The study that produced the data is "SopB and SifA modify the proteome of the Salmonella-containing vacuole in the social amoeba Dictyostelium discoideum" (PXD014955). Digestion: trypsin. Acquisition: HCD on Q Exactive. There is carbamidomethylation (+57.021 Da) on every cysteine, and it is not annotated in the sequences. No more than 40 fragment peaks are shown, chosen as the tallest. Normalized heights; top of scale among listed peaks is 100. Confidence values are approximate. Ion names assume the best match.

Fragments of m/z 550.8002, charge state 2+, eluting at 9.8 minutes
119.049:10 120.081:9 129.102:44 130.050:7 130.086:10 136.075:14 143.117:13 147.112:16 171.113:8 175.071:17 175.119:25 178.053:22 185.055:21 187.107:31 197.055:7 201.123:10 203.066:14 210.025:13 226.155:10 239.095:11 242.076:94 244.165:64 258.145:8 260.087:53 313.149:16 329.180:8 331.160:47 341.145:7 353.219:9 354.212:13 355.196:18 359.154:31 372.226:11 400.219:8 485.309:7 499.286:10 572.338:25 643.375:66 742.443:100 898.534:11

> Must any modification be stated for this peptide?
No, there is none to report.

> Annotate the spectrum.
y1-H2O (129.102) | y1-NH3 (130.086) | internal-VA-CO (143.117) | y1 (147.112) | internal-VA (171.113) | a2 (175.071) | b2-H2O (185.055) | internal-SI (201.123) | b2 (203.066) | y2-H2O (226.155) | b3-H2O (242.076) | y2 (244.165) | internal-VAS (258.145) | b3 (260.087) | internal-SIQ (329.180) | a4 (331.160) | b4-H2O (341.145) | y3-H2O (354.212) | y3-NH3 (355.196) | b4 (359.154) | y3 (372.226) | internal-ASIQ (400.219) | y4 (485.309) | y5 (572.338) | y6 (643.375) | y7 (742.443) | y9 (898.534)

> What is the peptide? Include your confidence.
DSGVVASIQPK (confident, 99%)

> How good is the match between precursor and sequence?
Since the calculated m/z is 550.8009, the error works out to -1.4 ppm.

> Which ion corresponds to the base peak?
The m/z 742.443 peak is y7, meaning the last 7 residues (VASIQPK), charge 1+.

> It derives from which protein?
Mitochondrial outer membrane protein porin (porA, Q01501, Dictyostelium discoideum), residues 46 to 56.

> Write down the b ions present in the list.
b2, b3 and b4.